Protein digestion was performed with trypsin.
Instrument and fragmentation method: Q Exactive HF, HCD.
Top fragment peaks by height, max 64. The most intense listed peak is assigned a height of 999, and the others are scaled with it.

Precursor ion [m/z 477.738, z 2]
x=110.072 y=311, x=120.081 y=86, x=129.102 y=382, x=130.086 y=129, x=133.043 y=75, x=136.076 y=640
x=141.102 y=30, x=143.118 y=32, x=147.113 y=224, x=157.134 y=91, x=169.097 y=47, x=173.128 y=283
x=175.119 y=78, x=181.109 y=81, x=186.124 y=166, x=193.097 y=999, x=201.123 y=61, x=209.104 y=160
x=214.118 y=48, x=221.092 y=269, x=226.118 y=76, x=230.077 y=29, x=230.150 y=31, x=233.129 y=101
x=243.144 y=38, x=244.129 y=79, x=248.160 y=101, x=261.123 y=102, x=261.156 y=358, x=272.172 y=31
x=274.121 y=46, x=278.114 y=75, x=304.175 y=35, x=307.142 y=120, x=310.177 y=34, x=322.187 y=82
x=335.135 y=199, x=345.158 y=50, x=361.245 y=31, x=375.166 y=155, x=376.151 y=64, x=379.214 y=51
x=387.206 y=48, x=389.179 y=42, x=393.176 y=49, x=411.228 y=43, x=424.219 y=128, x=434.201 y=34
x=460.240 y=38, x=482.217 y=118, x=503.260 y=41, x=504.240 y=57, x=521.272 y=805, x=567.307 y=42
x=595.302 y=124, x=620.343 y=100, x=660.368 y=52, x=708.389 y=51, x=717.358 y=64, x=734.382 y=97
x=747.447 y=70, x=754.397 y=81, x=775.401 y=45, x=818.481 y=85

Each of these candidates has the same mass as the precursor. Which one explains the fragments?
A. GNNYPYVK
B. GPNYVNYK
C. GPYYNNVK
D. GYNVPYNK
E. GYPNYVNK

D
b and y ions matched in the spectrum: 1 for A, 3 for B, 1 for C, 9 for D and 4 for E.

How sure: confident, 99%
Fragment ions: 129.102 -> y1-H2O+ | 130.086 -> y1-NH3+ | 136.076 -> Y immonium | 147.113 -> y1+ | 186.124 -> int(NV-CO) | 193.097 -> a2+ | 214.118 -> int(NV) | 221.092 -> b2+ | 233.129 -> int(PY-CO) | 243.144 -> y2-H2O+ | 244.129 -> y2-NH3+ | 261.123 -> int(PY) | 261.156 -> y2+ | 278.114 -> int(YN) | 307.142 -> a3+ | 335.135 -> b3+ | 375.166 -> int(PYN) | 424.219 -> y3+ | 434.201 -> b4+ | 503.260 -> y4-H2O+ | 504.240 -> y4-NH3+ | 521.272 -> y4+ | 620.343 -> y5+ | 717.358 -> y6-NH3+ | 734.382 -> y6+
Likely co-fragmented peptide: HALC[+57.0215]ILTK, 2+, precursor 478.27. Ions: 209.104 -> b2+ | 248.160 -> y2+ | 322.187 -> b3+ | 361.245 -> y3+ | 482.217 -> b4+ | 595.302 -> b5+ | 708.389 -> b6+ | 747.447 -> y6+ | 818.481 -> y7+